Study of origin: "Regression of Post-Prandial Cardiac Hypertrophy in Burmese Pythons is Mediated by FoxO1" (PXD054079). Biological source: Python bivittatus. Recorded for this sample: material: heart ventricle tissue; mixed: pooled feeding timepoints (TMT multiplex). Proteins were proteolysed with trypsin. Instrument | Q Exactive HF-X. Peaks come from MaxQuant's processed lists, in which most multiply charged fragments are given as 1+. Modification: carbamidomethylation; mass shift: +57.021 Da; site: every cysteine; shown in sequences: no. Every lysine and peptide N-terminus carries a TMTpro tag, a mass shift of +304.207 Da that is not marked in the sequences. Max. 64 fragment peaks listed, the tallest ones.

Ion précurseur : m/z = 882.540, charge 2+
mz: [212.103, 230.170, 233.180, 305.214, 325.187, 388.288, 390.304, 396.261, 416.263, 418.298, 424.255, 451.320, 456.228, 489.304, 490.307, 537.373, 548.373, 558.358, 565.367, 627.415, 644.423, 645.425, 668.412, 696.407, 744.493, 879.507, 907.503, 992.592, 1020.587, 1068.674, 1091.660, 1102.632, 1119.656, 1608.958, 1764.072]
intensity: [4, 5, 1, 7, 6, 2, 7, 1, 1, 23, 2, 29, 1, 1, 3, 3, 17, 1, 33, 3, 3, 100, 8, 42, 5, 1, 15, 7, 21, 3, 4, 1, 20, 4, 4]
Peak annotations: 451.320 y1+ +K | 548.373 y2+ +P | 645.425 y3+ +P | 744.493 y4+ +V | 1068.674 y7+ +PNL | 418.298 b1+ +L | 565.367 b2+ +F | 696.407 b3+ +M | 907.503 b5+ +PN | 1020.587 b6+ +L | 1119.656 b7+ +V | 627.415 y3-H2O+ | 1102.632 b7-NH3+ | 390.304 a1+ | 537.373 a2+ | 668.412 a3+ | 879.507 a5+ | 992.592 a6+ | 1091.660 a7+ | 1764.072 parent+ | 212.103 PN internal | 325.187 PNL internal | 424.255 PNLV internal | 456.228 MPNL internal | 305.214 whole tag
Rank 1: LFMPNLVPPK (0.99)
Elemental formula: C72[13C]14H140N14[15N]4O18S
Calculated monoisotopic mass: 1763.0665 Da
Bonds covered: 8 of 9
Source protein: Troponin T, cardiac muscle isoform X1 (TNNT2, A0A9F2N9I6)
Protein positions: 55-64
Protein's organism: Python bivittatus